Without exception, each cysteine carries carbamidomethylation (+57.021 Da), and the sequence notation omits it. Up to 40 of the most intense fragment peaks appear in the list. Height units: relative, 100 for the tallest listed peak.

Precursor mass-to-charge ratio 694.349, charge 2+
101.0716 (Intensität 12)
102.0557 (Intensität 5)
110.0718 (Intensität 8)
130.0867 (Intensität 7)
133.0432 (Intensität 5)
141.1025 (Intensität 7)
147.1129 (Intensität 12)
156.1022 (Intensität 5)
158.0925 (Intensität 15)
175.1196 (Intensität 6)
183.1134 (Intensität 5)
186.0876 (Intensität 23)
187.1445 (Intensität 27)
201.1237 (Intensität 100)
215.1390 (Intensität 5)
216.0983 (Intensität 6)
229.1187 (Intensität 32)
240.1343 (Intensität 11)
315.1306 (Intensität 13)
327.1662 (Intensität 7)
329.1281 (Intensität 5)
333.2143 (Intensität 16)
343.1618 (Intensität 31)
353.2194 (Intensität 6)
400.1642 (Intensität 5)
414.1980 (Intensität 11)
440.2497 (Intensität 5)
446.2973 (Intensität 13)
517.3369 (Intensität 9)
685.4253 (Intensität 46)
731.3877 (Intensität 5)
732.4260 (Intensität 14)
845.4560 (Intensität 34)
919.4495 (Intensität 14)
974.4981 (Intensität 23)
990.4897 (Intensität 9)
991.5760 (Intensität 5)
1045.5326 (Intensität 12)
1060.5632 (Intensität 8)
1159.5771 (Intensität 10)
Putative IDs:
1) DINAECPAALSVK | secure
Formula: C58H98N16O21S
Monoisotopic mass: 1386.6813 Da
Share of listed intensity explained: 76%
Fragment assignments:
101.0716 (Intensität 12) none
102.0557 (Intensität 5) immonium E
110.0718 (Intensität 8) none
130.0867 (Intensität 7) y1-NH3
133.0432 (Intensität 5) immonium C(cam)
141.1025 (Intensität 7) none
147.1129 (Intensität 12) y1
156.1022 (Intensität 5) none
158.0925 (Intensität 15) internal NA-CO
175.1196 (Intensität 6) none
183.1134 (Intensität 5) none
186.0876 (Intensität 23) internal NA
187.1445 (Intensität 27) none
201.1237 (Intensität 100) a2
215.1390 (Intensität 5) none
216.0983 (Intensität 6) none
229.1187 (Intensität 32) b2
240.1343 (Intensität 11) internal PAA
315.1306 (Intensität 13) internal NAE
327.1662 (Intensität 7) none
329.1281 (Intensität 5) internal CPA
333.2143 (Intensität 16) y3
343.1618 (Intensität 31) b3
353.2194 (Intensität 6) internal PAAL
400.1642 (Intensität 5) internal CPAA
414.1980 (Intensität 11) b4
440.2497 (Intensität 5) internal PAALS
446.2973 (Intensität 13) y4
517.3369 (Intensität 9) y5
685.4253 (Intensität 46) y7
731.3877 (Intensität 5) none
732.4260 (Intensität 14) none
845.4560 (Intensität 34) y8
919.4495 (Intensität 14) none
974.4981 (Intensität 23) y9
990.4897 (Intensität 9) none
991.5760 (Intensität 5) none
1045.5326 (Intensität 12) y10
1060.5632 (Intensität 8) none
1159.5771 (Intensität 10) y11

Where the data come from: Cleavage enzyme: trypsin. MS/MS fragmentation: HCD.